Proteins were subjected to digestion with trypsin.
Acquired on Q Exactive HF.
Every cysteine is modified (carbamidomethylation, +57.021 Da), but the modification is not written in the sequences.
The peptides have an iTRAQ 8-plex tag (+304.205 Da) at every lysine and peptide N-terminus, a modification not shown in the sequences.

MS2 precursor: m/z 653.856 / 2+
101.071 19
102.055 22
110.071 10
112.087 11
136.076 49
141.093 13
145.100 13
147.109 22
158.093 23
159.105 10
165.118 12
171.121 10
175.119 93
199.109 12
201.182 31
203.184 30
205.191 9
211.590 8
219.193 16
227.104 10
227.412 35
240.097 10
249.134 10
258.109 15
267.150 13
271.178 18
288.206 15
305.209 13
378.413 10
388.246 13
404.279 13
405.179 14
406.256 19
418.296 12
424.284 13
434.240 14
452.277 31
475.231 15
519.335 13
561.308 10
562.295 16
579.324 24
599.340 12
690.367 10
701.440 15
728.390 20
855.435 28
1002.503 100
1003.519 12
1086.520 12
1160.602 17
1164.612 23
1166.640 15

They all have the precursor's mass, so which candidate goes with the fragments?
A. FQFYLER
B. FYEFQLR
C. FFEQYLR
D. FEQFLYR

Answer C: FFEQYLR. Matches among the b and y ions: 3 for A, 4 for B, 6 for C and 3 for D.

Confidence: very likely
Annotation:
175.119	y1
136.076	imm(Y)
452.277	b1
855.435	y6
579.324	y4
158.093	y1-NH3
102.055	imm(E)
728.390	b3
101.071	imm(Q)
271.178	y2-NH3
562.295	y4-NH3
258.109	int. EQ
288.206	y2
405.179	int. FEQ
434.240	y3-NH3
424.284	a1
305.209	tag ion
112.087	imm(R-NH3)
240.097	int. EQ-H2O